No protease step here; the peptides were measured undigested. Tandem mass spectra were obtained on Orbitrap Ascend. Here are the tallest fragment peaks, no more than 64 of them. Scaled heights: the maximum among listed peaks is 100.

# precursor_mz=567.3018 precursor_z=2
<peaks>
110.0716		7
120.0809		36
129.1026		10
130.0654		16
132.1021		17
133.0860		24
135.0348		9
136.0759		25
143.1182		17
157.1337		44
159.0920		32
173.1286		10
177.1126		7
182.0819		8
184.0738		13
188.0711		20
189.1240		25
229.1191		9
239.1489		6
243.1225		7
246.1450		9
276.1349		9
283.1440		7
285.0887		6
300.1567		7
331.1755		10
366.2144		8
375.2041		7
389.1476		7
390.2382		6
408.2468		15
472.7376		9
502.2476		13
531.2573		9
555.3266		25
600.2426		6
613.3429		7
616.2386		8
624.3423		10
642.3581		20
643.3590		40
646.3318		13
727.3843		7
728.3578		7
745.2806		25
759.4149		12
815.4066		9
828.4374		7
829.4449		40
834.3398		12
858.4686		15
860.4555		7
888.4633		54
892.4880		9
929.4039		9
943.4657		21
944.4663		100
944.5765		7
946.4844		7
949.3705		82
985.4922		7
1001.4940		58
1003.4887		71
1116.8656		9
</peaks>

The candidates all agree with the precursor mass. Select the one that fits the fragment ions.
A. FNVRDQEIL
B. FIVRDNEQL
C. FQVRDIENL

The answer is C. Number of matched b and y ions: 1 for A, 1 for B and 8 for C.

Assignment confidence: 99%
Identified fragments: 120.0809 = imm F | 132.1021 = y1 | 229.1191 = y2-NH3 | 246.1450 = y2 | 276.1349 = b2 | 375.2041 = b3 | 646.3318 = b5 | 759.4149 = b6 | 858.4686 = y7 | 888.4633 = b7
Another precursor seems to contribute: RPTSISWDGL, 2+, precursor 566.29. Ions: 189.1240 = y2 | 555.3266 = b5 | 642.3581 = b6 | 828.4374 = b7 | 943.4657 = b8